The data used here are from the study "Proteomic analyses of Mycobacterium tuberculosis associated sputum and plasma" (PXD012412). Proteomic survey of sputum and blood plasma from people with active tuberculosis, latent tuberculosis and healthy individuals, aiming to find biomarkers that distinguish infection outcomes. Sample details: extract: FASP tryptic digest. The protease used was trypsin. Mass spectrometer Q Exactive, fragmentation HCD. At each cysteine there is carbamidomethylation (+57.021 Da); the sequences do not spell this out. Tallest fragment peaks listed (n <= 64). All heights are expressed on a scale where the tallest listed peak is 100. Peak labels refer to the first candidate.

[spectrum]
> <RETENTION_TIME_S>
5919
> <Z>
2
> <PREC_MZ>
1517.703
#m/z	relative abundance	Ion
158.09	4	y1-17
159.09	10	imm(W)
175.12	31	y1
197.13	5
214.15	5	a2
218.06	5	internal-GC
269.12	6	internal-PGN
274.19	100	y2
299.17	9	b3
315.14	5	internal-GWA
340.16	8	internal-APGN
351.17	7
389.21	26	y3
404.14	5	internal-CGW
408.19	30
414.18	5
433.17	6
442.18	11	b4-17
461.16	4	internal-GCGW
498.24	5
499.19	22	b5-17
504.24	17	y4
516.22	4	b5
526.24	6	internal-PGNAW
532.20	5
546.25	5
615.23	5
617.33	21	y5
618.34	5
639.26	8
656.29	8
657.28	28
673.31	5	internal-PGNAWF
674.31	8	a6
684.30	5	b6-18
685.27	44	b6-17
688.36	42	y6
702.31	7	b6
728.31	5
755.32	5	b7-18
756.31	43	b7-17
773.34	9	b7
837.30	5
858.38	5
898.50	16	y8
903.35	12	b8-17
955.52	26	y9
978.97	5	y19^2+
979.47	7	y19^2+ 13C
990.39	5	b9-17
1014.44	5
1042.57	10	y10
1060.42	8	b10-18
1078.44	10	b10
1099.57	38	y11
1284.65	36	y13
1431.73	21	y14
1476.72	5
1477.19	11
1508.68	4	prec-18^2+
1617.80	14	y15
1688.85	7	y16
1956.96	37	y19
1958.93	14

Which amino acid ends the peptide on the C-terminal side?
That is arginine (R).

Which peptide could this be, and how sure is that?
QLGCGWAM(ox)SAPGNAWFGQGSGPIALDDVR (99%)

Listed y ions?
y1, y2, y3, y4, y5, y6, y8, y9, y10, y11, y13, y14, y15, y16 and y19.

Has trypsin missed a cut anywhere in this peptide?
No site was missed.

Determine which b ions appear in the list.
b3, b5, b6, b7 and b10.

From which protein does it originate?
Scavenger receptor cysteine-rich domain-containing protein DMBT1 (DMBT1, Q9UGM3, Homo sapiens), residues 142 to 170.